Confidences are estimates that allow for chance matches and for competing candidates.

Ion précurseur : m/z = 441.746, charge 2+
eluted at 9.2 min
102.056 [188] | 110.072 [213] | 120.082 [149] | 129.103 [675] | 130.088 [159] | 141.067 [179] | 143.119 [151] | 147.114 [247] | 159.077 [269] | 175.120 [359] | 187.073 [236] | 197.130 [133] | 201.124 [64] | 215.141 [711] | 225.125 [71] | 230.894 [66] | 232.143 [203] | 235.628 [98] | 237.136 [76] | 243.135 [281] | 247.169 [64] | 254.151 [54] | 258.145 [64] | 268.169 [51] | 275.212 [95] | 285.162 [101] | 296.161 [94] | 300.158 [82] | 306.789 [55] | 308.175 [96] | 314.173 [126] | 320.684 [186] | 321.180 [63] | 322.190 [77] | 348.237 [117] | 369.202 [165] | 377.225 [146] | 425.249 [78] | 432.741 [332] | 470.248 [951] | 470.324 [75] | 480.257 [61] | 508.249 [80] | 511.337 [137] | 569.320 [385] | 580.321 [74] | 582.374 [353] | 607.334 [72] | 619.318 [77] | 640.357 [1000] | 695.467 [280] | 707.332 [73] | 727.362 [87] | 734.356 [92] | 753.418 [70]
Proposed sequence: ELAVTHGR 0.99
Mods: none; Chemical formula: C37H63N13O12; Theoretical neutral mass: 881.4719 Da; Intensity explained: 54%; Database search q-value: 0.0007; Protein match: ABC transporter ATP-binding protein (C3Y92_16385, A0A4P6HNA3); Protein positions: 192-199; Precursor neutral mass: 881.477 Da; Residues the ladder does not order: none
Peak assignments:
102.056 [188] a1 | 110.072 [213] immonium H | 120.082 [149] none | 129.103 [675] none | 130.088 [159] none | 141.067 [179] none | 143.119 [151] none | 147.114 [247] none | 159.077 [269] none | 175.120 [359] y1 | 187.073 [236] none | 197.130 [133] none | 201.124 [64] int. VT | 215.141 [711] a2 | 225.125 [71] b2-H2O | 230.894 [66] none | 232.143 [203] y2 | 235.628 [98] y4++ | 237.136 [76] none | 243.135 [281] b2 | 247.169 [64] none | 254.151 [54] none | 258.145 [64] none | 268.169 [51] none | 275.212 [95] none | 285.162 [101] y5++ | 296.161 [94] b3-H2O | 300.158 [82] none | 306.789 [55] none | 308.175 [96] none | 314.173 [126] b3 | 320.684 [186] y6++ | 321.180 [63] none | 322.190 [77] none | 348.237 [117] none | 369.202 [165] y3 | 377.225 [146] y7++ | 425.249 [78] none | 432.741 [332] p-H2O++ | 470.248 [951] y4 | 470.324 [75] none | 480.257 [61] none | 508.249 [80] none | 511.337 [137] none | 569.320 [385] y5 | 580.321 [74] none | 582.374 [353] none | 607.334 [72] none | 619.318 [77] none | 640.357 [1000] y6 | 695.467 [280] none | 707.332 [73] none | 727.362 [87] none | 734.356 [92] none | 753.418 [70] none

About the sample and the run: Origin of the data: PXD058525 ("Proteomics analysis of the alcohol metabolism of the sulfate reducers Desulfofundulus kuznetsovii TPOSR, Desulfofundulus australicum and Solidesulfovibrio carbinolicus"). Recorded for this sample: material: cells; genotype: wild type; treatment: electron donor: methanol; dose: 20 mM; medium: sulfate basal medium with cobalt and vitamin B12; time: mid-exponential phase. Protease for the digest: trypsin. Mass spectrometer: Orbitrap Exploris 480. Fragmentation method: HCD.